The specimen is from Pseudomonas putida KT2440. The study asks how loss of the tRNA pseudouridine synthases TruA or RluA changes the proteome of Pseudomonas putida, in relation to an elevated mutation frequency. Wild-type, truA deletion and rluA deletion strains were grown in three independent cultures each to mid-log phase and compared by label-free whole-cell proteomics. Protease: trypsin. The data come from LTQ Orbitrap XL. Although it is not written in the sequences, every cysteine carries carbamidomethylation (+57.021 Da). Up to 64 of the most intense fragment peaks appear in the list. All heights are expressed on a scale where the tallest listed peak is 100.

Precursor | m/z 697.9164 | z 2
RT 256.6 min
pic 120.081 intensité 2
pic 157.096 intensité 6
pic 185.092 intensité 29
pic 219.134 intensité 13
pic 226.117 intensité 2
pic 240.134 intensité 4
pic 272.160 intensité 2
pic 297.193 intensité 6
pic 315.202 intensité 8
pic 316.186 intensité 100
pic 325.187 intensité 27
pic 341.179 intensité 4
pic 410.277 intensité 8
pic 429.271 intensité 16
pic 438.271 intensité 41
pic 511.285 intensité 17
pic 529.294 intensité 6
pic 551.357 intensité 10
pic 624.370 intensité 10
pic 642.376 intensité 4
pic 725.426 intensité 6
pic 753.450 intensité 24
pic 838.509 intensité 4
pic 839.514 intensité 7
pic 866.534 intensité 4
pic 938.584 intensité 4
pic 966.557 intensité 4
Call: GSLTGLLPAGVLPSL - strong
Formula: C64H111N15O19
Calculated mass: 1393.8181 Da
Precursor mass error: +0.1 ppm
Cleavages seen: 5 of 14
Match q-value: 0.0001
Peak annotations: 219.134 y2, 316.186 y3, 429.271 y4, 753.450 y8, 866.534 y9, 529.294 b6, 642.376 b7, 966.557 b11, 240.134 b3-H2O, 341.179 b4-H2O, 511.285 b6-H2O, 624.370 b7-H2O, 157.096 internal-GV, 185.092 internal-PS, 226.117 internal-PAG, 272.160 internal-LTG, 325.187 internal-PAGV, 438.271 internal-PAGVL